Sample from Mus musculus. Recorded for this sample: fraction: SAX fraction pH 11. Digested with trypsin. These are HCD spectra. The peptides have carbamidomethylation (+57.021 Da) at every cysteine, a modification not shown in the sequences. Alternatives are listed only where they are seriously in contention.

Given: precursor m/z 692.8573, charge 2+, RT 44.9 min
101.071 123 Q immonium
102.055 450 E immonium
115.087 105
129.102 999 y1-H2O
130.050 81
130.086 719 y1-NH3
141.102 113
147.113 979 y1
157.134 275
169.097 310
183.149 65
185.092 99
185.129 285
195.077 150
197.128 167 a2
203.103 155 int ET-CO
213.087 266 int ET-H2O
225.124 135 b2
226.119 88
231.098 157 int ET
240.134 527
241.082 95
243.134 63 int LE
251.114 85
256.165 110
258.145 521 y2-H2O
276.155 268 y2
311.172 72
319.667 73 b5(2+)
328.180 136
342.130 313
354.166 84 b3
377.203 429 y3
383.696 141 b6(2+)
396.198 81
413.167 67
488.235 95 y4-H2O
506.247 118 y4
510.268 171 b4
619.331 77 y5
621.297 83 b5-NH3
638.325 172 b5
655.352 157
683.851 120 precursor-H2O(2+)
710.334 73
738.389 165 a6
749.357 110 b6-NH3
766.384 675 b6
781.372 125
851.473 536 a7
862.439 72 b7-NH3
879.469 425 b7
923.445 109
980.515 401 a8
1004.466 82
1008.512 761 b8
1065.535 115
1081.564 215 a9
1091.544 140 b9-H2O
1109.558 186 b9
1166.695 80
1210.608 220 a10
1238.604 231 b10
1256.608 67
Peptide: [Gln->pyro-Glu]-QLERQQLETEK (prob. 0.99)
Mods: cyclisation to pyroglutamate on the N-terminus
Formula: C58H97N17O22
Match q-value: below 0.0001
Species: Mus musculus